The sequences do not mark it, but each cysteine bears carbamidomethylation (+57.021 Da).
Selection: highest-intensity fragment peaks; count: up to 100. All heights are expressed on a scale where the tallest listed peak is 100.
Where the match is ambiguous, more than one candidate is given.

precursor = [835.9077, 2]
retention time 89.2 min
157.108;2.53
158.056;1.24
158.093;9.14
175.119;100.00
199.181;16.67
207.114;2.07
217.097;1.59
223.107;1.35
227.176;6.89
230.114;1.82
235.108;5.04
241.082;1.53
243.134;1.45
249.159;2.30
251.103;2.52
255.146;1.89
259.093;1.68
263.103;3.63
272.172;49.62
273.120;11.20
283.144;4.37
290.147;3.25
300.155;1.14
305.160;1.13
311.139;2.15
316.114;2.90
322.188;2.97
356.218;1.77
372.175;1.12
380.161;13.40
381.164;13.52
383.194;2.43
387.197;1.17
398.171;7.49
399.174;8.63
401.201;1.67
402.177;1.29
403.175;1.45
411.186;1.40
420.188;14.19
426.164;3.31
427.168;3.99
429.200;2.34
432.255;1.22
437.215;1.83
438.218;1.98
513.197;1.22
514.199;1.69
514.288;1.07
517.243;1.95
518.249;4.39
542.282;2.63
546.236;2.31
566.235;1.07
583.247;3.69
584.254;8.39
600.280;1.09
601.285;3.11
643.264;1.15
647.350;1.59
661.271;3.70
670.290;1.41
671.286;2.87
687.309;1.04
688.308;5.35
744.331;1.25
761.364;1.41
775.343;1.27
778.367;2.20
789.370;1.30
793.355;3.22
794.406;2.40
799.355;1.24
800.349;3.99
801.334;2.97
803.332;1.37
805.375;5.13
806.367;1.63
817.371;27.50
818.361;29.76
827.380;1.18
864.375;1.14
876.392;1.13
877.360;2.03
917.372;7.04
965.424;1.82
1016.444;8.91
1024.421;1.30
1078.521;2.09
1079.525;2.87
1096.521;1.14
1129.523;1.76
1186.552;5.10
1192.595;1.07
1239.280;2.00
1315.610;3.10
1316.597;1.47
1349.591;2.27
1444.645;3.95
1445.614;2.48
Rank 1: LIEEGIVNDWDDPR (confidence 99%)
PTMs: none
Calculated mass: 1669.7948 Da
Error: +3.6 ppm
Intensity explained: 47%
Bonds covered: 11 of 13
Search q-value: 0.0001
Protein's organism: Bombyx mori
Observed mass: 1669.801 Da
Residues the ladder does not order: W10-D11
Labelled peaks:
y1: 175.119
y2: 272.172
y3: 387.197
y5: 688.308
y6: 803.332
y7: 917.372
y8: 1016.444
y9: 1129.523
y10: 1186.552
y12: 1444.645
b2: 227.176
b3: 356.218
b5: 542.282
y1-H2O: 157.108
y1-NH3: 158.093
y2-NH3: 255.146
y5-H2O: 670.290
y5-NH3: 671.286
a2: 199.181
a5: 514.288
internal EE-H2O: 241.082
internal IE: 243.134
internal EE: 259.093
internal EGI: 300.155
internal EEG: 316.114
internal IEE: 372.175
internal IEEG: 429.200

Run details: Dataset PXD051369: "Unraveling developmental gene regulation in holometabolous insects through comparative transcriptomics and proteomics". Source species: Bombyx mori. Experimental condition: material: whole animal; time: egg, freshly laid (white); stage: egg. Proteins were digested with trypsin. Fragmentation: HCD; instrument: Orbitrap Exploris 480.